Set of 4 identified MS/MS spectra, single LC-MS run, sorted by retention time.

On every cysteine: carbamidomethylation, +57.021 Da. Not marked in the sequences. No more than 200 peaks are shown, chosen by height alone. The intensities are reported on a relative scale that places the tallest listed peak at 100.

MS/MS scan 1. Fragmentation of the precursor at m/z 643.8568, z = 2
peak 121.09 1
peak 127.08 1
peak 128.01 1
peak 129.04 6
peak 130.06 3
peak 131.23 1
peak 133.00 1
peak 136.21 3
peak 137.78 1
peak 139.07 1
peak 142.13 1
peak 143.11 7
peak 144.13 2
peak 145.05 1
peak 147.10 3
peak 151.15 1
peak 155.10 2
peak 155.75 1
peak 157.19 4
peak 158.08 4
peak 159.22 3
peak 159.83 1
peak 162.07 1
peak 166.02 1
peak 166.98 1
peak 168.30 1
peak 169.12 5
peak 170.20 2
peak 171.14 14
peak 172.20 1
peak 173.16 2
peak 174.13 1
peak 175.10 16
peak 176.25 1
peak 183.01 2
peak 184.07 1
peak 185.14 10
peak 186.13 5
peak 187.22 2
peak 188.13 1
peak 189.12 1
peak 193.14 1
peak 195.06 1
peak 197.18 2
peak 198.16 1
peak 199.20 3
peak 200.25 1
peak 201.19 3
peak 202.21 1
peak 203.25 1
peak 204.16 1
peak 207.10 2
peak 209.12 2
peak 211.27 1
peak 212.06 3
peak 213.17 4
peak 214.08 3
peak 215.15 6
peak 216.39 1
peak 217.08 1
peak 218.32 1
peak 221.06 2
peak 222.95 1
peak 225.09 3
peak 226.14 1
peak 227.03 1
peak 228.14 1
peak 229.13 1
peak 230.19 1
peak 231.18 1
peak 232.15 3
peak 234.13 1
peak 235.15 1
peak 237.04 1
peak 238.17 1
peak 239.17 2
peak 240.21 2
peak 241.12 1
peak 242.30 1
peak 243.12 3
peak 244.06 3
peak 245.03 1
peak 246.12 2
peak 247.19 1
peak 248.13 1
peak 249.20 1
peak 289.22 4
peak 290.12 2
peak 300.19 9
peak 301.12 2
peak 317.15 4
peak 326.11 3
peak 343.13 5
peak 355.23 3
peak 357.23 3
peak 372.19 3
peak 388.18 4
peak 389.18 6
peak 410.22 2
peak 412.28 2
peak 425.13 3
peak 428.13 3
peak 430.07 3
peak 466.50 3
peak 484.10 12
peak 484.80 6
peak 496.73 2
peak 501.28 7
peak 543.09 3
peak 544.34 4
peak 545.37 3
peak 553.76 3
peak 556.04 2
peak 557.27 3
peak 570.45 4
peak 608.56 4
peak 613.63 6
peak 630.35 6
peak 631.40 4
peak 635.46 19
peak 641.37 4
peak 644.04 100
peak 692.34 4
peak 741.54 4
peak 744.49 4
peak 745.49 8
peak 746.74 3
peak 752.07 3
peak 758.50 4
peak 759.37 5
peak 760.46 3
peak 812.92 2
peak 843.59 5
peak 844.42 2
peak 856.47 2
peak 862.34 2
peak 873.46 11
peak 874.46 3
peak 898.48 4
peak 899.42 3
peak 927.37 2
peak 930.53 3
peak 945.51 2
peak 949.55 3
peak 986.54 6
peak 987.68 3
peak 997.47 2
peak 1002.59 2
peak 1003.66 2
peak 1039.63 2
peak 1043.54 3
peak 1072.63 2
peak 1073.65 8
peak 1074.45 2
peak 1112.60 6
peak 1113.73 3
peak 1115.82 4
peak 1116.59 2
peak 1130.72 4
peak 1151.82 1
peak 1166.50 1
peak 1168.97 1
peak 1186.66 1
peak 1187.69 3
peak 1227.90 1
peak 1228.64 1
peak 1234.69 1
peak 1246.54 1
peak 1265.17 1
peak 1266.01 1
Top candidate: RSLAEVLEVDR
Probability correct: 99%
Could also be: none found
Error: +0.0 ppm; Measured neutral mass: 1285.699 Da
Peak annotations: a1+ at 129.04 | y1-H2O+ at 157.19 | y1+ at 175.10 | b2-NH3+ at 227.03 | b2+ at 244.06 | b3+ at 357.23 | y3-NH3+ at 372.19 | y3+ at 389.18 | b4-H2O+ at 410.22 | b4+ at 428.13 | b5+ at 557.27 | b8+ at 898.48 | b8+ isotope at 899.42 | y8+ at 930.53 | b9+ at 997.47 | y9+ at 1043.54 | b10+ at 1112.60 | b10+ isotope at 1113.73 | y10+ at 1130.72

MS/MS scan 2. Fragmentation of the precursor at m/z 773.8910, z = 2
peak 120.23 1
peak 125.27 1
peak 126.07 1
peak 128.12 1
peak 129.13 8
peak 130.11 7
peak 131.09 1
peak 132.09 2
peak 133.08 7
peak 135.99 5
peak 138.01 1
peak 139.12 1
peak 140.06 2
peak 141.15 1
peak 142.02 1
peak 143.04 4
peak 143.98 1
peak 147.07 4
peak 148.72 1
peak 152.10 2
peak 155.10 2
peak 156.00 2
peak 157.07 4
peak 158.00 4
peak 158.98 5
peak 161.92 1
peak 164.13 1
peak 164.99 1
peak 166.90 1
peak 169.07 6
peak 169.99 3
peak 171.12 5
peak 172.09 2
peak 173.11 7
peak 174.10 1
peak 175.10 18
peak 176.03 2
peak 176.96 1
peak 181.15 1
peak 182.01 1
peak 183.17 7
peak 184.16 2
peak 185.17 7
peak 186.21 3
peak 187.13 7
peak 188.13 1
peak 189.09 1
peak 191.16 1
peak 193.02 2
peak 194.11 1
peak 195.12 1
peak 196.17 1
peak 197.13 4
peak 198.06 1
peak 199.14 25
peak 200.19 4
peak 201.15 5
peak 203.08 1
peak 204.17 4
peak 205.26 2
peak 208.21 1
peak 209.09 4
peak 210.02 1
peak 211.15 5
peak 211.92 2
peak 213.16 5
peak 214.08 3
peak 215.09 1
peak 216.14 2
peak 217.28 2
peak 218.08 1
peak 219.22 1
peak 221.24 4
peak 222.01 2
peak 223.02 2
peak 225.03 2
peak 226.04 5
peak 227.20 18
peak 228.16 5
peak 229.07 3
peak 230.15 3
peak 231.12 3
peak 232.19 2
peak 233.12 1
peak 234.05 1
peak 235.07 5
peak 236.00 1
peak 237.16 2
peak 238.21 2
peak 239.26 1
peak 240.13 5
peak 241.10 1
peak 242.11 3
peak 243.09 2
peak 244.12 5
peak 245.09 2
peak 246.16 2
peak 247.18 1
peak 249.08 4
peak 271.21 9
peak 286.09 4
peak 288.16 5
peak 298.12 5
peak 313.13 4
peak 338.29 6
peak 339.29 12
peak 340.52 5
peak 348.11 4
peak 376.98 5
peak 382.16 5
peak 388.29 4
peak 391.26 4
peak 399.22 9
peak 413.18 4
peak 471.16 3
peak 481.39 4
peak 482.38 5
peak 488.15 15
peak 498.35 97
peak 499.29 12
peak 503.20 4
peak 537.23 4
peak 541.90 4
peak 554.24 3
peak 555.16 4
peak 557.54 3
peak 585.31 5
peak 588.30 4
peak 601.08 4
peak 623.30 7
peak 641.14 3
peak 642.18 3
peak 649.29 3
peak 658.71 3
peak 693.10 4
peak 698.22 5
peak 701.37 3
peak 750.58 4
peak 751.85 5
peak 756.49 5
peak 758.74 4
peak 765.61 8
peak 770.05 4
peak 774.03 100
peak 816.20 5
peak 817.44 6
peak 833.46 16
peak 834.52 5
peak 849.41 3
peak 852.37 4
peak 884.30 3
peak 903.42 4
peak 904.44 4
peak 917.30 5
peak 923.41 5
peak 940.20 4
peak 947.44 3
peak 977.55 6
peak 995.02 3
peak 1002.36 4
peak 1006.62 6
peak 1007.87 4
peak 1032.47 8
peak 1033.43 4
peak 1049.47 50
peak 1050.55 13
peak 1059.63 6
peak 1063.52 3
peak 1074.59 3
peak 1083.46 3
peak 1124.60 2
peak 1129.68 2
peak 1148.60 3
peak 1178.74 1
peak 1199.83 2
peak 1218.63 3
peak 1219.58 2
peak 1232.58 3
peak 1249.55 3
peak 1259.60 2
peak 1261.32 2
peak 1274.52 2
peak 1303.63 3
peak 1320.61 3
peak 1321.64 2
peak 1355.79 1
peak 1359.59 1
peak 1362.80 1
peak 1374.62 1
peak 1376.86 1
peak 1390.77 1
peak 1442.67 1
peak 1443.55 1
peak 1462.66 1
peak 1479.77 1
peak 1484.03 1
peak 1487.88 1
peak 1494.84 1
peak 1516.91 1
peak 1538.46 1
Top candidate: LLADVAEHPLPEEN
Probability correct: 90%
Could also be: none found
Error: -0.0 ppm; Measured neutral mass: 1545.767 Da
Peak annotations: y1+ at 133.08 | a2+ at 199.14 | b2-H2O+ at 209.09 | b2+ at 227.20 | y2-H2O+ at 244.12 | b3+ at 298.12 | y3+ at 391.26 | b4+ at 413.18 | y4-NH3+ at 471.16 | y4+ at 488.15 | y6+ at 698.22 | y7-H2O+ at 817.44 | b8+ at 849.41 | y8-NH3+ at 947.44 | b10+ at 1059.63 | y11-NH3+ at 1232.58 | y11+ at 1249.55 | y12-NH3+ at 1303.63 | y12+ at 1320.61 | y12+ isotope at 1321.64

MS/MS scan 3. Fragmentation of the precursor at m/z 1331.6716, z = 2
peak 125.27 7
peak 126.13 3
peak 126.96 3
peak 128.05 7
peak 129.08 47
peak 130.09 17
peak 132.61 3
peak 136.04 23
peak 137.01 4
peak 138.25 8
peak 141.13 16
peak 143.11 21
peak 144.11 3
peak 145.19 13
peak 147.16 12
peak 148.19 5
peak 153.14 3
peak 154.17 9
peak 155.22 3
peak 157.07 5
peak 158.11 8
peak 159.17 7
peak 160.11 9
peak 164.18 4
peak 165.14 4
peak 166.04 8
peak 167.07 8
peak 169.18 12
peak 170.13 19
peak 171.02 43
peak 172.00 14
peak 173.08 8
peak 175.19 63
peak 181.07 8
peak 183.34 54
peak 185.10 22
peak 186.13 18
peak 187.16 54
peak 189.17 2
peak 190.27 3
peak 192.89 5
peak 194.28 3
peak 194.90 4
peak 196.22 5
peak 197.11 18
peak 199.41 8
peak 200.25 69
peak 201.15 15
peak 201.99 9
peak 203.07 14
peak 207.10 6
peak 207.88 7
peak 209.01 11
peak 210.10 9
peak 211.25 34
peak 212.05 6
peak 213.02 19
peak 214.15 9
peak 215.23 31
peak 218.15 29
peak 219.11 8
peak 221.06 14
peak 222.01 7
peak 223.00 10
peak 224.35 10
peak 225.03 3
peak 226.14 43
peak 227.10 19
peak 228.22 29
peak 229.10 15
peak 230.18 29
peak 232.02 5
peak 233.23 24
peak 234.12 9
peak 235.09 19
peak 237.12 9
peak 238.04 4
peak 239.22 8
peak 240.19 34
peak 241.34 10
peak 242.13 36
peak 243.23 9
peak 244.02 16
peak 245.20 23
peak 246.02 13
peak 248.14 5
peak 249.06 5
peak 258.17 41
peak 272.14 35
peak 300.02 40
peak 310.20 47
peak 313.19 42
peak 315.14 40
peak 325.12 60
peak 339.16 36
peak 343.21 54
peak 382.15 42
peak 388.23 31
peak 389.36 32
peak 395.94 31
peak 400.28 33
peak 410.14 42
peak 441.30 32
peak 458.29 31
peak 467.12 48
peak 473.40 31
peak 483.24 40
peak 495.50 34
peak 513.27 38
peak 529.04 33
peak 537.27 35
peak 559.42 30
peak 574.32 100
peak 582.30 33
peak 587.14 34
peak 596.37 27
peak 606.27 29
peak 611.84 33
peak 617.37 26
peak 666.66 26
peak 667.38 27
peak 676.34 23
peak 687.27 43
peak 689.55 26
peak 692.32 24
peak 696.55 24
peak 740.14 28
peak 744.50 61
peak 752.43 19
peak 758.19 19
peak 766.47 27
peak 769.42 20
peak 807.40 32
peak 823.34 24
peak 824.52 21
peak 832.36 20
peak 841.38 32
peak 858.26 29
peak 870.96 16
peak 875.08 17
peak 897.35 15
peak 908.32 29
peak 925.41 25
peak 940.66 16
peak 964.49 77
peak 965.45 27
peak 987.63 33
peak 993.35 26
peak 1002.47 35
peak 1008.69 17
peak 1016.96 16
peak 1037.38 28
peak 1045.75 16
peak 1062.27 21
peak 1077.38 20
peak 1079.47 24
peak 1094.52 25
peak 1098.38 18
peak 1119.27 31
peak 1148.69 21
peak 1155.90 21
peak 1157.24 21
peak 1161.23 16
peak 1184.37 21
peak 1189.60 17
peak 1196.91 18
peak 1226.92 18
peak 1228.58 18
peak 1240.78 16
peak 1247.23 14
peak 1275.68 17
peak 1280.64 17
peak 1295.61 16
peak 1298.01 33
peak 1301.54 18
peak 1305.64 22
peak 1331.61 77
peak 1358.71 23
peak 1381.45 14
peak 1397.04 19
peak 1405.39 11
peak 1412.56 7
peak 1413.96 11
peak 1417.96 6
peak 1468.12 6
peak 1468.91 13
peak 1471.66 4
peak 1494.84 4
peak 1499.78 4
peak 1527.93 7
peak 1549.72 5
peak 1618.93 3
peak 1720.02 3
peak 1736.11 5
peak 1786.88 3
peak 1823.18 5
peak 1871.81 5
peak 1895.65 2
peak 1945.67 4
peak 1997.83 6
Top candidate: GLATIGEQAGPAEGLAFDGYGIGGALEK
Probability correct: 90%
Could also be: none found
Error: +0.0 ppm; Protein: Queuine tRNA-ribosyltransferase (tgt, A0R5U3); Measured neutral mass: 2661.329 Da
Peak annotations: y1-H2O+ at 129.08 | imm. Y at 136.04 | a2+ at 143.11 | y1+ at 147.16 | b2-H2O+ at 153.14 | b2+ at 171.02 | b3+ at 242.13 | a4+ at 315.14 | b4-H2O+ at 325.12 | b4+ at 343.21 | y3+ at 389.36 | b6+ at 513.27 | y6+ at 574.32 | y7+ at 687.27 | y8+ at 744.50 | b8-H2O+ at 752.43 | b9-H2O+ at 823.34 | b9+ at 841.38 | y10+ at 964.49 | y10+ isotope at 965.45 | y11+ at 1079.47 | y13-NH3+ at 1280.64

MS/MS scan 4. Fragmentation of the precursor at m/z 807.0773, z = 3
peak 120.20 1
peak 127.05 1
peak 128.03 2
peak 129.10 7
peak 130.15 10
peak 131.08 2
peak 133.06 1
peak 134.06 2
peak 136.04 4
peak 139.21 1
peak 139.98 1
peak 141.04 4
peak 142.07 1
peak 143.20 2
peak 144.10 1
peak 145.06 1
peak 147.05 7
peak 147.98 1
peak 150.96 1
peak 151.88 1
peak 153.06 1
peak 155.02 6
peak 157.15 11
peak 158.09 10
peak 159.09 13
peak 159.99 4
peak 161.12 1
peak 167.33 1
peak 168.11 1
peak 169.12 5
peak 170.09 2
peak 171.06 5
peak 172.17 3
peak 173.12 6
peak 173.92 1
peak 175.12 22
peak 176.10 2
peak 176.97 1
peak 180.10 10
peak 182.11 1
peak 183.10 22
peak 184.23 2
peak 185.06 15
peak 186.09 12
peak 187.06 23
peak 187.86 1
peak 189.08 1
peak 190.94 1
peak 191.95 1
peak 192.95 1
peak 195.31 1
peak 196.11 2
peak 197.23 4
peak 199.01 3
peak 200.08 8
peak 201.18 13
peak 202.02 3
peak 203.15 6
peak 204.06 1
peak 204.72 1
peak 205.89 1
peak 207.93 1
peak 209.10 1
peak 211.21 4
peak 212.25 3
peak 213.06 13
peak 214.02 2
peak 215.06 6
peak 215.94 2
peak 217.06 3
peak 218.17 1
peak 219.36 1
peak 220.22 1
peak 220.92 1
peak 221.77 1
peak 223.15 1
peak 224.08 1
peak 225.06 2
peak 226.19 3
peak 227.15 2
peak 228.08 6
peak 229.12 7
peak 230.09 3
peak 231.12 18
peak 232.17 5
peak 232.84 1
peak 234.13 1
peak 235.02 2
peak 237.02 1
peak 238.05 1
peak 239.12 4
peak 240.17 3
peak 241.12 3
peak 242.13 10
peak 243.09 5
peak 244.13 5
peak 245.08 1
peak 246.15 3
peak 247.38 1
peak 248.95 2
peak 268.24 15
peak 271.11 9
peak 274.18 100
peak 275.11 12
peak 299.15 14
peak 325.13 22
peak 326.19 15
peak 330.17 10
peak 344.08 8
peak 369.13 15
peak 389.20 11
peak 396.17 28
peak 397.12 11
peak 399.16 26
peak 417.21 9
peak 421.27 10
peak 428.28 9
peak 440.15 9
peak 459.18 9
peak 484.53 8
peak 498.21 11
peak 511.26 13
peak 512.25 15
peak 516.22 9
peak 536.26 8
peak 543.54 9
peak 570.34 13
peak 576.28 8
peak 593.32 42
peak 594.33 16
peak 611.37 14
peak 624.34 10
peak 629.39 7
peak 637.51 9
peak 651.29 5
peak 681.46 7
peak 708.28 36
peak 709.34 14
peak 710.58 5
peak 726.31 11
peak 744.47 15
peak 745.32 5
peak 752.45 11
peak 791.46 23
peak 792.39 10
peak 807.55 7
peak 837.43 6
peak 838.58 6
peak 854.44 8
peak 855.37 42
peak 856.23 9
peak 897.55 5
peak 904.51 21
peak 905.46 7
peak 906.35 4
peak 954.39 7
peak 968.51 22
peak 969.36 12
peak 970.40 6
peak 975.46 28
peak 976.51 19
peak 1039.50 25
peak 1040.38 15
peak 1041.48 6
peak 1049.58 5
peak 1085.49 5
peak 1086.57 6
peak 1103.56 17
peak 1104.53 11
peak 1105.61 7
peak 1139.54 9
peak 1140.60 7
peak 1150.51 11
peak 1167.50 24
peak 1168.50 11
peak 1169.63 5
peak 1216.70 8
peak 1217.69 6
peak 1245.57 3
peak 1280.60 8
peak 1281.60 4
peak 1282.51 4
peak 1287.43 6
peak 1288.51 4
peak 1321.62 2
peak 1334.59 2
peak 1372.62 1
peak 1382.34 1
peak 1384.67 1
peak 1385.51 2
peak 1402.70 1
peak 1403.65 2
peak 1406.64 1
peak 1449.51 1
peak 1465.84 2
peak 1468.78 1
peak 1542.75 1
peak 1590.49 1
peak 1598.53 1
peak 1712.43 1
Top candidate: VSVTEIDPINALQALM(ox)DGFDVR
Probability correct: 99%
Could also be: none found
Error: -0.0 ppm; Protein: Adenosylhomocysteinase (ahcY, A4ZHR8); Measured neutral mass: 2418.210 Da
Peak annotations: y1-H2O+ at 157.15 | a2+ at 159.09 | b2-H2O+ at 169.12 | y1+ at 175.12 | b2+ at 187.06 | b3-H2O+ at 268.24 | y2+ at 274.18 | b4-H2O+ at 369.13 | y3+ at 389.20 | y7++ at 428.28 | b5-H2O+ at 498.21 | b5+ at 516.22 | y4+ at 536.26 | b11++ at 570.34 | y5-NH3+ at 576.28 | y5+ at 593.32 | y5+ isotope at 594.33 | b6-H2O+ at 611.37 | b6+ at 629.39 | y6+ at 708.28 | y6+ isotope at 709.34 | b14++ or b7-H2O+ at 726.31 | b7+ at 744.47 | b7+ isotope at 745.32 | y7-H2O+ at 837.43 | y15++ at 838.58 | y7+ at 855.37 | y7+ isotope at 856.23 | b9+ at 954.39 | y8+ at 968.51 | y8+ isotope at 969.36 | y9+ at 1039.50 | y9+ isotope at 1040.38 | b11+ at 1139.54 | b11+ isotope at 1140.60 | y10-NH3+ at 1150.51 | y10+ at 1167.50 | y10+ isotope at 1168.50 | y11+ at 1280.60 | y11+ isotope at 1281.60 | y12-NH3+ at 1334.59 | y13+ at 1465.84

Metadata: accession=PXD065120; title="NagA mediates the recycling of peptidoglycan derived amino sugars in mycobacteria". Sample from Mycolicibacterium smegmatis. Experimental condition: material: whole cells; medium: Middlebrook 7H9; time: mid-exponential phase (OD600 0.8); genotype: nagA deletion mutant. The protease used was trypsin. Source instrument: Orbitrap Fusion. The fragment scans are low resolution (about ±0.5 m/z).